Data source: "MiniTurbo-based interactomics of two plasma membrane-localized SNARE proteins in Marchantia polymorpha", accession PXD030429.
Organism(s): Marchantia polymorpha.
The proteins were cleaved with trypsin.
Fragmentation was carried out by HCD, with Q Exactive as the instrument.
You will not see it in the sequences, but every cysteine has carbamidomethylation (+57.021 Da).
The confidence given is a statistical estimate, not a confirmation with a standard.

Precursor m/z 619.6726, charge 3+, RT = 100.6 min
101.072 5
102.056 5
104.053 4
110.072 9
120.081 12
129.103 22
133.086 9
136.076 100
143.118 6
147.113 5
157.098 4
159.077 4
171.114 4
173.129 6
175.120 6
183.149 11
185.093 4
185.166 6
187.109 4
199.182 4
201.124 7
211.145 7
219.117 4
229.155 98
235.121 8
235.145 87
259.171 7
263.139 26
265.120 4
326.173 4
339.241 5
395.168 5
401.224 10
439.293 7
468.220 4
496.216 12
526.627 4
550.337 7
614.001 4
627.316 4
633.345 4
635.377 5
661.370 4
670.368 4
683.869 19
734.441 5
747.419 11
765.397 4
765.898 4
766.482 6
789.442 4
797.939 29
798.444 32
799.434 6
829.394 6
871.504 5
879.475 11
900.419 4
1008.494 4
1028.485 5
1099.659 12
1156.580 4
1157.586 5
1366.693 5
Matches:
* VYTGAEHPHVAQKPLPL (prob. 0.90)
Molecular formula: C86H133N23O23
Calculated mass: 1855.9945 Da
Intensity explained: 66%
Bond coverage: 7 of 16
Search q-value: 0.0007
Specificity: one end was not made by the enzyme
Annotation: immonium Q 101.072, immonium E 102.056, immonium H 110.072, immonium Y 136.076, int VA-CO 143.118, int TG 159.077, int VA 171.114, y2-H2O+ 211.145, y2+ 229.155, int HP 235.121, a2+ 235.145, b2+ 263.139, int YT 265.120, int KPL 339.241, int GAEH 395.168, y4+ 439.293, y10++ 550.337, prec-NH3+++ 614.001, y14++ 747.419, y7+ 766.482, y15++ 797.939, y15++ isotope 798.444, y16++ 879.475, y10+ 1099.659